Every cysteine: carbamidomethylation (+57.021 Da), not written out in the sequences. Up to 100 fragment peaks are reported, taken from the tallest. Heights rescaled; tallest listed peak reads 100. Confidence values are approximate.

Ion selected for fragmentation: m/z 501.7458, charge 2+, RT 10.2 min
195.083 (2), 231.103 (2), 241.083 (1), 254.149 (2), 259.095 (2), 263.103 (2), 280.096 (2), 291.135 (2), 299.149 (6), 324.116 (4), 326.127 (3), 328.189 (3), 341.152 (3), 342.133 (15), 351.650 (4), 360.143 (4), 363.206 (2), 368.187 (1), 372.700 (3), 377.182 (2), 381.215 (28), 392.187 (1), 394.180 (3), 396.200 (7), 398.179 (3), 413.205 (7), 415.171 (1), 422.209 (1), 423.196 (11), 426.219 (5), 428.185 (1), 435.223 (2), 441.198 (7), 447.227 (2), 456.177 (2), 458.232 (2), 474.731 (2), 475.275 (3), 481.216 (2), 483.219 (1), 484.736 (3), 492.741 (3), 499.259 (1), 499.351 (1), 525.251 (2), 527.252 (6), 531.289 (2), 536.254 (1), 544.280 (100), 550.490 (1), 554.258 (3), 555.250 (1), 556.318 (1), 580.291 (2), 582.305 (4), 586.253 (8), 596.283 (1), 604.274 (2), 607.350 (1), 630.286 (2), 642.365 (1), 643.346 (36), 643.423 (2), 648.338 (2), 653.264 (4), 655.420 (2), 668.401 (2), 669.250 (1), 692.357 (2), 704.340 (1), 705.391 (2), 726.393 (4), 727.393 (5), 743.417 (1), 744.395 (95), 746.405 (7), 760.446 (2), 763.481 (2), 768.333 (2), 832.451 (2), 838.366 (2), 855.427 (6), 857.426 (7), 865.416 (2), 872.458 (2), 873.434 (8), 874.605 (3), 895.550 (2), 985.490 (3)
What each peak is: y3 = 381.215; y4 = 544.280; y5 = 643.346; y6 = 744.395; y6++ = 372.700; y7 = 873.434; b2 = 259.095; b3 = 360.143; y3-H2O = 363.206; y4-NH3 = 527.252; y6-H2O = 726.393; y7-H2O = 855.427; b2-H2O = 241.083; b3-H2O = 342.133; b4-H2O = 441.198; b7-H2O = 838.366; precursor-H2O++ = 492.741
Peptide call: EQ[Deamidated]TVYYAK
How sure: confident
Molecular formula: C46H67N9O16
Precursor mass error: +6.4 ppm
Bond coverage: 5 of 7
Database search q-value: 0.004
Neutral mass: 1001.477 Da

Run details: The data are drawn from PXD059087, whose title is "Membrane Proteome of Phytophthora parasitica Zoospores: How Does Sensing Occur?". The sample comes from Phytophthora nicotianae. Sample details: material: zoospore flagella membrane fraction; time: zoospore stage; medium: V8 liquid medium, then 2% water agar for 7 days, zoospores released in water; extract: membrane-enriched (Mem-PER), SDS-PAGE gel band in-gel tryptic digest. The peptides come from proteins digested with trypsin. Instrument | timsTOF Pro.